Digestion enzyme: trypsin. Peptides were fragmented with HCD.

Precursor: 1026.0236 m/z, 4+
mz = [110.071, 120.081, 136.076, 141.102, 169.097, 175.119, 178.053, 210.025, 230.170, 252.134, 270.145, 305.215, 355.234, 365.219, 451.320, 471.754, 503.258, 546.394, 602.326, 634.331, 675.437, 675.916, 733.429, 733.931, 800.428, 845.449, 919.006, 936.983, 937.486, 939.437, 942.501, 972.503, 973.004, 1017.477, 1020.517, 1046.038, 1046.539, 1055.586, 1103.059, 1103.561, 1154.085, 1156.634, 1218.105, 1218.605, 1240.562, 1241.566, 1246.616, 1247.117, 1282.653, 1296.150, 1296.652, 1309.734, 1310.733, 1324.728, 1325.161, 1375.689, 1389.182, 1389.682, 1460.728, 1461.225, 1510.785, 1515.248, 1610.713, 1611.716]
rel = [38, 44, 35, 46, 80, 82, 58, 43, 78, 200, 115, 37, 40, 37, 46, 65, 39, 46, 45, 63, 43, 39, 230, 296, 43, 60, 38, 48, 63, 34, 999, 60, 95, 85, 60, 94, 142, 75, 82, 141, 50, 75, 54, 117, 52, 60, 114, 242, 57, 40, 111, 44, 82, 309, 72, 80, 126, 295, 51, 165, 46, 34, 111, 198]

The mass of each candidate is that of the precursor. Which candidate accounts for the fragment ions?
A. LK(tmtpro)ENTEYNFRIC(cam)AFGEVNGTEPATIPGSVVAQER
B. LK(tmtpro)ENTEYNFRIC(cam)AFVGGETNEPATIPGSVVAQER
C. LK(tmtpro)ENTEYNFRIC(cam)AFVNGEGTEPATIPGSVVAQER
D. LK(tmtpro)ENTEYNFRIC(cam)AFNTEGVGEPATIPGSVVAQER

Option D, LK(tmtpro)ENTEYNFRIC(cam)AFNTEGVGEPATIPGSVVAQER.

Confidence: very high
Ion assignments: 175.119 is y1; 503.258 is y4; 252.134 is y4++; 602.326 is y5; 845.449 is y8; 942.501 is y9; 471.754 is y9++; 1055.586 is y10; 1156.634 is y11; 1324.728 is y13; 1510.785 is y15; 546.394 is b2; 675.437 is b3; 800.428 is b10++; 936.983 is b12++; 972.503 is b13++; 1046.038 is b14++; 1103.059 is b15++; 1218.105 is b17++; 1246.616 is b18++; 1296.150 is b19++; 1389.182 is b21++; 1515.248 is b24-NH3++; 141.102 is PA-CO internal; 169.097 is PA internal; 270.145 is PAT internal; 120.081 is imm. F; 136.076 is imm. Y; 305.215 is whole tag; 937.486 is b12++ 13C; 973.004 is b13++ 13C; 1046.539 is b14++ 13C; 1103.561 is b15++ 13C; 1218.605 is b17++ 13C; 1247.117 is b18++ 13C; 1296.652 is b19++ 13C; 1389.682 is b21++ 13C